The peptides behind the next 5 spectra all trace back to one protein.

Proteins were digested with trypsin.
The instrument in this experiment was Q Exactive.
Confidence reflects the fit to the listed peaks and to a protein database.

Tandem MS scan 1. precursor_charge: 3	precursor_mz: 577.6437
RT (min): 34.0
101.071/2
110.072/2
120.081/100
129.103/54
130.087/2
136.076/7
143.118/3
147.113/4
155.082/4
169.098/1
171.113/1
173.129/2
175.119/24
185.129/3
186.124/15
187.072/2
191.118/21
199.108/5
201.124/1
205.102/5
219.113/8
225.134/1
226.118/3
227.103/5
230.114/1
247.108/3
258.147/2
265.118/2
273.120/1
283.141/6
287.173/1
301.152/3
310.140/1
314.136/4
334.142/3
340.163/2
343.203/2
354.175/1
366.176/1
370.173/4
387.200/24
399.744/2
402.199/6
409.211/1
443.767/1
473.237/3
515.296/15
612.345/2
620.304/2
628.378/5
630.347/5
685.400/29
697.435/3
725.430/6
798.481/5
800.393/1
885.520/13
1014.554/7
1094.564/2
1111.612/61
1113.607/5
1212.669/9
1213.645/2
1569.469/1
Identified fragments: immonium F = 120.08, int LG-CO = 143.12, int LG = 171.11, int SL-CO = 173.13, y1+ = 175.12, int GK = 186.12, int AD = 187.07, a2+ = 191.12, int TP = 199.11, int SL = 201.12, b2+ = 219.11, int PE = 227.10, y4++ = 258.15, y2-NH3+ = 273.12, int GKT = 287.17, int DGK = 301.15, int PES = 314.14, b3+ = 334.14, y6++ = 343.20, y3-NH3+ = 370.17, y3+ = 387.20, y7++ = 399.74, int DGKT = 402.20, y4+ = 515.30, b6+ = 620.30, y5+ = 628.38, y6+ = 685.40, y7+ = 798.48, y8+ = 885.52, y9+ = 1014.55, y10+ = 1111.61, y11+ = 1212.67
Candidate sequences:
- FADGKTPESLGIKPDR (confidence 99%)

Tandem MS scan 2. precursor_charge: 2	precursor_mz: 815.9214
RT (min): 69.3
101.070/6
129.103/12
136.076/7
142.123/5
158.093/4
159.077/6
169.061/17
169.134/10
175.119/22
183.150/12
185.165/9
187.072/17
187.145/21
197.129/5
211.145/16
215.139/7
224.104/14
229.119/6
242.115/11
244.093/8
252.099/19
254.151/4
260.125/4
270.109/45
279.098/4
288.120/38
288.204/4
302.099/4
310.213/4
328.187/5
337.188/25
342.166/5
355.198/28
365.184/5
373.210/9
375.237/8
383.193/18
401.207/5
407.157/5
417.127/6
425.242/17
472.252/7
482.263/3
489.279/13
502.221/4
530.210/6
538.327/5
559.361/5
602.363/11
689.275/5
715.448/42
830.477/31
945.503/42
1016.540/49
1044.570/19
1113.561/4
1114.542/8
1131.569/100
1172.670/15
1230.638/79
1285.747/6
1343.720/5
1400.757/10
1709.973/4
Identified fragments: y1-NH3+ = 158.09, a2+ = 159.08, b2-H2O+ = 169.06, y1+ = 175.12, b2+ = 187.07, int DL = 229.12, a3+ = 260.13, b3-H2O+ = 270.11, b3+ = 288.12, y2+ = 288.20, int DAD = 302.10, int IVD = 328.19, a4+ = 373.21, y3+ = 375.24, b4-H2O+ = 383.19, b4+ = 401.21, int DADD = 417.13, y4-NH3+ = 472.25, b5-H2O+ = 482.26, y4+ = 489.28, y5+ = 602.36, y6+ = 715.45, y7+ = 830.48, y8+ = 945.50, y9+ = 1016.54, y10-H2O+ = 1113.56, y10-NH3+ = 1114.54, y10+ = 1131.57, y11+ = 1230.64, y12+ = 1343.72
Candidate sequences:
- EGTIVDADDLINSLR (confidence 99%)
Further peaks fit a co-eluting peptide: LTQDYLPLVDIKVEGAEALVTR/3 at m/z 815.12, with b2+ = 215.14, y5+ = 559.36, y10+ = 1044.57, y11+ = 1172.67, y12+ = 1285.75

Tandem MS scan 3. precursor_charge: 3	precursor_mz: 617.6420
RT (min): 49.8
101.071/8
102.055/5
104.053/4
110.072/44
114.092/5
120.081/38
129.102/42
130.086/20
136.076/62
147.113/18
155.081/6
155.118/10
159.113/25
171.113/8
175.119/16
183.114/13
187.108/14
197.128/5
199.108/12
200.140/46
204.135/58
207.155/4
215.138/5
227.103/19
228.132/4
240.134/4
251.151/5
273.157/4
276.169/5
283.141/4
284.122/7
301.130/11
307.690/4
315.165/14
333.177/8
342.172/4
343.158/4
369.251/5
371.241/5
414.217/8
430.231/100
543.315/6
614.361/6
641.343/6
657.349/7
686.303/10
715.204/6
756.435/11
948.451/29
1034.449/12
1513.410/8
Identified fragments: immonium E = 102.06, immonium M = 104.05, immonium H = 110.07, y1-H2O+ = 129.10, y1-NH3+ = 130.09, immonium Y = 136.08, y1+ = 147.11, y2-NH3+ = 187.11, int PE-CO = 199.11, a2+ = 200.14, y2+ = 204.14, int PE = 227.10, b2+ = 228.13, int HL = 251.15, int PEG = 284.12, int YH = 301.13, y3-H2O+ = 315.17, y3+ = 333.18, int LYH = 414.22, y4+ = 430.23, y5+ = 543.32, b5+ = 641.34, y6+ = 657.35, y7+ = 756.44, b8+ = 948.45
Candidate sequences:
- NLYHLSYGM[Oxidation]VNLPEGK (confidence 99%)

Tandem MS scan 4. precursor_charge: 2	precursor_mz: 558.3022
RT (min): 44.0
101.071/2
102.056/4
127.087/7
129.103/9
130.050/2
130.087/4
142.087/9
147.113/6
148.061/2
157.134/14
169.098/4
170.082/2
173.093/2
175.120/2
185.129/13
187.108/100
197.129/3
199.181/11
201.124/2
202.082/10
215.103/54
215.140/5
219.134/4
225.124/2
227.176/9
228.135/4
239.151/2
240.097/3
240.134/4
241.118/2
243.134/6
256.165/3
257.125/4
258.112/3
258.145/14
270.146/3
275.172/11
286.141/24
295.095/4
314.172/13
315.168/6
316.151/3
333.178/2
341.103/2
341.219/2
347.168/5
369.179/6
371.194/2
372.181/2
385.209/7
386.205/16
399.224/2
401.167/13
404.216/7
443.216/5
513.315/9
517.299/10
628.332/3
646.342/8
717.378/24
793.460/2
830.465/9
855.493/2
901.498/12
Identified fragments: immonium Q = 101.07, immonium E = 102.06, y1-H2O+ = 129.10, y1-NH3+ = 130.09, y1+ = 147.11, int AL-CO = 157.13, int AL = 185.13, a2+ = 187.11, b2+ = 215.10, int EI-CO = 215.14, int EI-H2O = 225.12, int EI = 243.13, int ALA = 256.17, a3+ = 258.15, y2+ = 275.17, b3+ = 286.14, int LAE = 314.17, int IEQ = 371.19, int ALAE = 385.21, y3-H2O+ = 386.21, b4+ = 399.22, y3+ = 404.22, int AEIE = 443.22, y4+ = 517.30, y5-H2O+ = 628.33, y5+ = 646.34, y6+ = 717.38, y7+ = 830.47, y8+ = 901.50
Candidate sequences:
- DVALAEIEQK (confidence 99%)

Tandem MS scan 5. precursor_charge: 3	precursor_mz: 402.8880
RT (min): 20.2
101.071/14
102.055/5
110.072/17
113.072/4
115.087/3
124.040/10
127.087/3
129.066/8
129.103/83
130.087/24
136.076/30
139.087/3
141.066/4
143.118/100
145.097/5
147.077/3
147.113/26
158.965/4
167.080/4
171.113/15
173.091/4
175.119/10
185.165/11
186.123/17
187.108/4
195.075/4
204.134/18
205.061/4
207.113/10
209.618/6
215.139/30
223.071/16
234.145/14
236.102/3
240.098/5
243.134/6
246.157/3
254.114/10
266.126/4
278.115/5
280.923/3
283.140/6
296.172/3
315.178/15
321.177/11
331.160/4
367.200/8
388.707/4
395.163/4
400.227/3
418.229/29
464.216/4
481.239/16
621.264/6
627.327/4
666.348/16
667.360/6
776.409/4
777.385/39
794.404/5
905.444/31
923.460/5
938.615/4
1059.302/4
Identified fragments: immonium Q = 101.07, immonium E = 102.06, y1-H2O+ = 129.10, y1-NH3+ = 130.09, immonium Y = 136.08, a2+ = 143.12, y1+ = 147.11, b2+ = 171.11, y2-H2O+ = 186.12, y2-NH3+ = 187.11, y2+ = 204.13, int IE-CO = 215.14, int IE = 243.13, int NY = 278.12, y3+ = 367.20, y4-NH3+ = 464.22, y4+ = 481.24, y6+ = 666.35, y7-NH3+ = 777.39, y7+ = 794.40, y8-H2O+ = 905.44, y8+ = 923.46
Candidate sequences:
- AVIEQGKNYGK (confidence 99%)

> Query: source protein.
Arginine--tRNA ligase (argS, A0AAE6IVN8, Treponema phagedenis).

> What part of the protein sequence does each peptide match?
AVIEQGKNYGK (106-116), FADGKTPESLGIKPDR (186-201), NLYHLSYGMVNLPEGK (372-387), EGTIVDADDLINSLR (392-406), DVALAEIEQK (407-416).

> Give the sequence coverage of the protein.
Together they cover 68 out of 590 residues (12%).